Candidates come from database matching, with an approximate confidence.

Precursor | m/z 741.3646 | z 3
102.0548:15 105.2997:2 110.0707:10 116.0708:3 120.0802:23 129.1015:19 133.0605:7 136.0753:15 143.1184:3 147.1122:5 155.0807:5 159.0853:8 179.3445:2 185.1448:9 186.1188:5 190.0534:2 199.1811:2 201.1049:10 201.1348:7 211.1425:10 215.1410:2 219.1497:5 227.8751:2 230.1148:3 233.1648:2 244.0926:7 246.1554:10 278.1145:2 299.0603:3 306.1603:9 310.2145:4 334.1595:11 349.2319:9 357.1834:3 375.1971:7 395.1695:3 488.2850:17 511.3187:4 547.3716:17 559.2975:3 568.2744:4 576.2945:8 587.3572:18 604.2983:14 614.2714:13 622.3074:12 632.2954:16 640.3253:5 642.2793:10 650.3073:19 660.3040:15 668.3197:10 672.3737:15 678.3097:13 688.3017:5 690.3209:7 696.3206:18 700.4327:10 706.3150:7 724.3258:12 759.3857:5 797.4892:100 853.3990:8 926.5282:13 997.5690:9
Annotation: 246.16 (y2), 375.20 (y3), 488.29 (y4), 587.36 (y5), 700.43 (y6), 797.49 (y7), 926.53 (y8), 997.57 (y9), 334.16 (b2), 690.32 (b5), 853.40 (b6), 357.18 (y3-H2O), 306.16 (a2), 211.14 (internal PL), 244.09 (internal EN), 278.11 (internal NY), 310.21 (internal PLV), 102.05 (imm E), 120.08 (imm F), 136.08 (imm Y)
Best hit: WFIENYEDQAEPLVIEAR (99%)
PTMs: none | Formula: C102H148N24O32 | Calculated monoisotopic mass: 2221.0691 Da | Share of listed intensity explained: 46% | Residues whose order the peaks leave open: W1-F2, I3-N5, E7-Q9, A17-R18

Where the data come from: The protein sample was treated with trypsin for digestion.